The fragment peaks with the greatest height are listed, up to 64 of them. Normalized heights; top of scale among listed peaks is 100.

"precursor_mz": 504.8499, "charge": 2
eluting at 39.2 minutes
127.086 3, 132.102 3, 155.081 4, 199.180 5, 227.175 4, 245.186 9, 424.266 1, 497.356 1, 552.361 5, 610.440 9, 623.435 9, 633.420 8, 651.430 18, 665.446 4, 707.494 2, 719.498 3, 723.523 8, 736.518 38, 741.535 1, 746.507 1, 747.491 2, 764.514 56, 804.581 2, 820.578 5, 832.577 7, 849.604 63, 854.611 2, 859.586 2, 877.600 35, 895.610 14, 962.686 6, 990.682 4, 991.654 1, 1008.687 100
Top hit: GPIRKVLLL
Reliability: 99%
Lower-ranked matches: none in contention
Calculated mass: 1007.6855 Da | Precursor error: -0.3 ppm | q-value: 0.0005 | Taxon: Homo sapiens | Observed mass: 1007.685 Da | Stretches of unproven order: G1-P2
Peak identities:
127.086	a2
132.102	y1
155.081	b2
227.175	y2-H2O
245.186	y2
424.266	b4
497.356	int. IRKV
552.361	b5
623.435	a6
633.420	b6-H2O
651.430	b6
707.494	int. PIRKVL
736.518	a7
741.535	y6
746.507	b7-H2O
747.491	b7-NH3
764.514	b7
849.604	a8
854.611	y7
859.586	b8-H2O
877.600	b8
1008.687	parent

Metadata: The sample is from Homo sapiens. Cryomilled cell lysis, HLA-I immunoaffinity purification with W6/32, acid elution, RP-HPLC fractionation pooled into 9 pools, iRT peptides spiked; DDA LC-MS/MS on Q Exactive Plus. Experimental condition: strain: C1R.B*07:02; material: B-lymphoblastoid cells; genotype: transfected with HLA-B*07:02; treatment: uninfected; extract: HLA class I peptides immunopurified with W6/32 antibody; fraction: pool 5. The peptides under study were measured in the absence of a protease digestion step.